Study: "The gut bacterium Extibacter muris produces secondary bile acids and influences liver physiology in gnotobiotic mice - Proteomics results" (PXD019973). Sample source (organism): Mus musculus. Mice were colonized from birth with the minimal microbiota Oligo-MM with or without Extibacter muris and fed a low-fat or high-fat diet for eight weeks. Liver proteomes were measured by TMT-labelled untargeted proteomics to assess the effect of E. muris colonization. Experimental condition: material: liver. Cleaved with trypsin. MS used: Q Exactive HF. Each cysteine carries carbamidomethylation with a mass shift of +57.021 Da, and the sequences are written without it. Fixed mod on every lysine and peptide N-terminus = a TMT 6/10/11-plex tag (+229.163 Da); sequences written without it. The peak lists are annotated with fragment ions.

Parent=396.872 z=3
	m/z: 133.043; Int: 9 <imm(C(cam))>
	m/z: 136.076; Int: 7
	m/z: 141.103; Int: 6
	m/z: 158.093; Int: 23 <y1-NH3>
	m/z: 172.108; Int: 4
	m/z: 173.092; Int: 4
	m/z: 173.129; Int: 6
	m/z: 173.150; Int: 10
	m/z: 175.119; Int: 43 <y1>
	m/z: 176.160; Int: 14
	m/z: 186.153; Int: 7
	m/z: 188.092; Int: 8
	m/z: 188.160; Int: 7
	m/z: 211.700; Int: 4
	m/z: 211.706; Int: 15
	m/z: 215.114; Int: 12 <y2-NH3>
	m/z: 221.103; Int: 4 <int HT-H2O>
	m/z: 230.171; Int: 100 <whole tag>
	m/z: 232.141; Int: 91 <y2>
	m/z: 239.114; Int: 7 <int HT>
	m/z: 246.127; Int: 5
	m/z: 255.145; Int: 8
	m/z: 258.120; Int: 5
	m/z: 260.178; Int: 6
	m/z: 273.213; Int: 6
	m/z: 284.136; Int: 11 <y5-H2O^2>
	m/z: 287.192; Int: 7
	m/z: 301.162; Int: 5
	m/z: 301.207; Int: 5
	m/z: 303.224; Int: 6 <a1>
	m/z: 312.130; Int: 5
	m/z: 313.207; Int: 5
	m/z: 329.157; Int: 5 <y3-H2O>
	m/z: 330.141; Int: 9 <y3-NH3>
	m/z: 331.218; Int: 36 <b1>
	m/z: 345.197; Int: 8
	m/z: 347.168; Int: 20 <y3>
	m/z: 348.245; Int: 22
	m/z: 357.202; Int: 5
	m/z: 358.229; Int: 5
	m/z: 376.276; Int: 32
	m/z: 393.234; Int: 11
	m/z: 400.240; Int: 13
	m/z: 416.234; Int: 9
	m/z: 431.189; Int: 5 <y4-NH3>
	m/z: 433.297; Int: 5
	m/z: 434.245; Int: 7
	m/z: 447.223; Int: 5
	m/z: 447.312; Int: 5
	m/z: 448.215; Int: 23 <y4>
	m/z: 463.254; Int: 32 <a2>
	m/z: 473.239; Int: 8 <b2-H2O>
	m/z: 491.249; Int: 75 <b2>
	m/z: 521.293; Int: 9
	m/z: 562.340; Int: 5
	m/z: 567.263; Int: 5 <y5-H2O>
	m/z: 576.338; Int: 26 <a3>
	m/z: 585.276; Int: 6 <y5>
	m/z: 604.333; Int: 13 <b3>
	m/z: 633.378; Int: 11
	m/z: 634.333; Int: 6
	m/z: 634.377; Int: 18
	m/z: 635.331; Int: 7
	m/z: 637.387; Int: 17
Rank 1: TCIHTN[Deamidated]GR - 99%
PTMs: deamidation on N6 | Monoisotopic mass: 1187.5920 Da | Intensity explained: 62% | Backbone bonds with an ion: 7 of 7 | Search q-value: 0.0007 | Species: Mus musculus | Precursor neutral mass: 1187.594 Da